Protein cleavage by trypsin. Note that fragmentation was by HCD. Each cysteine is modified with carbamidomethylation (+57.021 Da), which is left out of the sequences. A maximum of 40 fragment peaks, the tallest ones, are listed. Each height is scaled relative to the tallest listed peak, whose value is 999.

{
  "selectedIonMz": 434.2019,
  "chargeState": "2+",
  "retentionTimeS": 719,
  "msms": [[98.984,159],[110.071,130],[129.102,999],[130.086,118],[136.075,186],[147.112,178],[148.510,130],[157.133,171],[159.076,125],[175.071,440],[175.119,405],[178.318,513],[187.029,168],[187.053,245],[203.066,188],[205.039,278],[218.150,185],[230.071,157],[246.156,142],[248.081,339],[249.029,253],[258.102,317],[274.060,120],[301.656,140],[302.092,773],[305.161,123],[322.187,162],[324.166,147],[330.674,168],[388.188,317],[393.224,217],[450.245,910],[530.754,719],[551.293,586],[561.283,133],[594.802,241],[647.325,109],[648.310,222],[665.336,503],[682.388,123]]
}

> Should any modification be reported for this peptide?
Nope.

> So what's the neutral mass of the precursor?
It is 866.389 Da, since (m/z − 1.00728) × 2 gives that value.

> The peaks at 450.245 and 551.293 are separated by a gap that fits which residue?
Subtraction gives 101.048, which matches the residue mass of threonine (T) (101.048).

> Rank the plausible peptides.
{"DSNTGAFR": "confident, 99%"}

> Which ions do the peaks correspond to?
- a2, 175.071
- y1, 175.119
- b2, 203.066
- y2-NH3, 305.161
- y2, 322.187
- y6-H2O(2+), 324.166
- y3, 393.224
- y4, 450.245
- y5, 551.293
- y6-H2O, 647.325
- y6-NH3, 648.310
- y6, 665.336

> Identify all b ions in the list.
b2.

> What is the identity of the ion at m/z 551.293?
m/z 551.293 represents y5, namely the last 5 residues (TGAFR), charge 1+.

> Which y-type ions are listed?
y1, y2, y3, y4, y5 and y6.